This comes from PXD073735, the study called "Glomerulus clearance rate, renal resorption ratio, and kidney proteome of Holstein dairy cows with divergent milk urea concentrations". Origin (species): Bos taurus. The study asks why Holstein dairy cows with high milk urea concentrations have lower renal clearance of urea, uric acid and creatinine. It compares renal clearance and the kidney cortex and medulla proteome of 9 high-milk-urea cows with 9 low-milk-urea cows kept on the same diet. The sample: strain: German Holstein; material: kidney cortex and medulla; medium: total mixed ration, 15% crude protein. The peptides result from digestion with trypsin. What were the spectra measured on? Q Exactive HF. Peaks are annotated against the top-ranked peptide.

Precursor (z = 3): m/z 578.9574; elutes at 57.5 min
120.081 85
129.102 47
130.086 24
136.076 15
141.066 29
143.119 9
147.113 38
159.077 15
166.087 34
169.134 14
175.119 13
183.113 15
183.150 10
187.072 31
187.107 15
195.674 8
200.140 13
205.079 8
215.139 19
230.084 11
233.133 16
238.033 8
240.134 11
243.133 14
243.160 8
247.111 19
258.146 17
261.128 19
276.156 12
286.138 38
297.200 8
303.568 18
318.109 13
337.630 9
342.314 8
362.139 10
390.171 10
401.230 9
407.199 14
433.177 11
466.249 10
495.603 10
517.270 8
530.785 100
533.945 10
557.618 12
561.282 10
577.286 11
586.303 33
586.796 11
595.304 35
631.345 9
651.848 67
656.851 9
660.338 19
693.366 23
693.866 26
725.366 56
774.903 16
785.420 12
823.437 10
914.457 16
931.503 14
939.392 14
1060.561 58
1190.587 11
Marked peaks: 147.113 y1+ +K; 276.156 y2+ +E; 407.199 y3+ +M; 660.338 y6+ +PGV; 1060.561 y9+ +PFR; 530.785 y9++; 595.304 y10++ +E; 651.848 y11++ +L; 725.366 y12++ +M[Oxidation]; 774.903 y13++ +V; 187.072 b2+ +AD; 286.138 b3+ +V; 433.177 b4+ +M[Oxidation]; 586.796 b10++; 129.102 y1-H2O+; 130.086 y1-NH3+; 390.171 y3-NH3+; 586.303 y10-H2O++; 693.366 y12-CH4SO++; 159.077 a2+; 258.146 a3+; 215.139 int(LE-CO); 233.133 int(M[Oxidation]L-CO); 243.133 int(LE); 247.111 int(VM[Oxidation]); 261.128 int(M[Oxidation]L); 362.139 int(DVM[Oxidation]); 401.230 int(PFR); 120.081 F immonium; 693.866 y12-CH4SO++ 13C
Shortlist:
1. ADVM[Oxidation]LEPFRPGVMEK [confident, 99%]
Matched intensity: 67%
Backbone bonds with an ion: 10 of 14
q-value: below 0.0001
Neutral mass: 1733.850 Da